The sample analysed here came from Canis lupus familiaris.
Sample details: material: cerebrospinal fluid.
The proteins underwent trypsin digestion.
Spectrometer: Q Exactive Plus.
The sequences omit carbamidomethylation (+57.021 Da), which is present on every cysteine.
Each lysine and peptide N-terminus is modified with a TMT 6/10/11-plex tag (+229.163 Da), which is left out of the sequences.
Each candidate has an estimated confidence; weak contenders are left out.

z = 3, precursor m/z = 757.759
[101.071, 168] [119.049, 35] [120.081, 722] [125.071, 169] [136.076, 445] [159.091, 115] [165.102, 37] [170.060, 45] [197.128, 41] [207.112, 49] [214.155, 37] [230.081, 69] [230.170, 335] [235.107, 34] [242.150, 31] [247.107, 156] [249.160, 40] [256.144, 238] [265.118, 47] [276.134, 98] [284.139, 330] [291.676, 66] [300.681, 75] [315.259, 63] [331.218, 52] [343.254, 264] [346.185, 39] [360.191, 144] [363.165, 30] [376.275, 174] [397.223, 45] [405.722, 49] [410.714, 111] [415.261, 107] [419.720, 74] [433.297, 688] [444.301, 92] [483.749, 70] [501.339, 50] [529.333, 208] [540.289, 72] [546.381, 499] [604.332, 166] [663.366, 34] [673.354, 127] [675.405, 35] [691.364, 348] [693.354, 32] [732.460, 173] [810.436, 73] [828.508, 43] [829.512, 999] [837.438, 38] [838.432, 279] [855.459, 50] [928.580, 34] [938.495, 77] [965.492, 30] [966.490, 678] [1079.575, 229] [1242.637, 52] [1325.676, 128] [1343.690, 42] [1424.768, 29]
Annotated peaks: 376.275 y1, 433.297 y2, 546.381 y3, 732.460 y4, 829.512 y5, 415.261 y5^2, 928.580 y6, 331.218 b1, 444.301 b2, 604.332 b3, 691.364 b4, 838.432 b5, 966.490 b6, 1079.575 b7, 1242.637 b8, 1343.690 b9, 673.354 b4-H2O, 1325.676 b9-H2O, 663.366 a4, 810.436 a5, 938.495 a6, 197.128 internal VP, 207.112 internal SF-CO, 214.155 internal QI-CO, 235.107 internal SF, 242.150 internal QI, 247.107 internal YT-H2O, 256.144 internal PW-CO, 265.118 internal YT, 276.134 internal FQ, 284.139 internal PW, 363.165 internal SFQ, 397.223 internal PWL, 101.071 imm(Q), 120.081 imm(F), 136.076 imm(Y), 159.091 imm(W), 230.170 whole tag
Rank 1: TLCSFQIYTVPWLGK 0.99
Backbone bonds with an ion: 14 of 14; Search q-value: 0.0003; Measured neutral mass: 2270.255 Da; Residues whose order the peaks leave open: none